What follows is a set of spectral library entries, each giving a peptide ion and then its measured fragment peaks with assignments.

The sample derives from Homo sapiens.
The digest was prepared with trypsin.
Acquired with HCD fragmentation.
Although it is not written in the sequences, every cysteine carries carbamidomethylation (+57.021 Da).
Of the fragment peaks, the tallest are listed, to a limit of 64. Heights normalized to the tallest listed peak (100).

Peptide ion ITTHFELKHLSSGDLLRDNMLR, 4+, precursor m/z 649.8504
110.0725 (12) immonium H,
129.1035 (5),
161.8612 (4),
187.1449 (9) a2,
220.3119 (7),
239.1144 (7) int TH,
257.2907 (7),
285.1355 (6) int HF,
342.2543 (6),
360.1762 (6),
389.1456 (7),
515.7990 (35) y8^2,
520.9750 (8),
533.2910 (10) y4,
542.9536 (42) y14^3,
545.2982 (10) b9-H2O^2,
596.3179 (41) y20^4,
596.5721 (25) y20^4+i,
610.8491 (10) b10^2,
616.2038 (8),
621.8295 (46),
634.5890 (11),
641.0959 (9),
645.3433 (34) y11^2,
688.8555 (100) y12^2,
690.5825 (9),
707.5990 (11),
715.3813 (42) y18^3,
745.3984 (71) y13^2,
761.0700 (45) y19^3,
764.6639 (8),
783.4144 (10),
794.7510 (27) y20^3,
813.9246 (16) y14^2,
814.4274 (28) y14^2+i,
828.7750 (46),
842.4415 (12) b7,
844.8527 (13),
999.0328 (11) y17^2,
1073.0688 (10),
1226.0197 (10),
1723.5959 (9),
2241.3538 (25)
Match probability: 0.99

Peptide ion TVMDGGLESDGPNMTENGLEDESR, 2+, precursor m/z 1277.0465
173.1291 (52) a2,
175.1193 (24) y1,
201.1245 (40) b2,
230.0780 (7) int DGG,
262.1519 (60) y2,
269.1854 (6),
294.9524 (7),
315.1659 (7),
343.1620 (20) int DGGL,
391.1951 (64) y3,
410.2404 (7),
412.1826 (12),
426.1985 (13),
444.2100 (7),
446.2086 (7),
447.1921 (12) b4,
472.2054 (21),
506.2232 (68) y4,
525.2687 (16),
543.2195 (35) b6-H2O,
559.2345 (8),
561.2340 (17) b6,
603.2460 (14),
617.2532 (8) y5-H2O,
635.2644 (85) y5,
646.3242 (20) a7,
654.3118 (5),
656.3139 (34) b7-H2O,
657.3081 (7),
674.3203 (23) b7,
748.3504 (26) y6,
775.3500 (5),
785.3489 (18) b8-H2O,
803.3590 (21) b8,
805.3750 (90) y7,
902.3889 (14) y8-NH3,
919.4158 (93) y8,
987.4120 (7) b10-H2O,
1005.4146 (19) b10,
1030.4371 (13) y9-H2O,
1048.4622 (61) y9,
1053.9630 (6) y20^2,
1070.0459 (6),
1149.5063 (100) y10,
1151.5002 (15),
1159.4733 (6),
1177.4891 (6),
1278.7556 (32),
1280.5497 (36) y11,
1281.5734 (22),
1404.5875 (7) b14,
1473.6309 (6) y13-H2O,
1474.6229 (6) y13-NH3,
1491.6450 (42) y13,
1493.6382 (6),
1531.6407 (19) y14-NH3,
1548.6605 (90) y14,
1663.6929 (40) y15,
1733.6998 (14) y16-NH3,
1750.7329 (73) y16,
1862.7606 (13) y17-NH3,
1879.7889 (32) y17,
1880.7476 (24),
2106.8984 (7) y20
Match probability: 0.99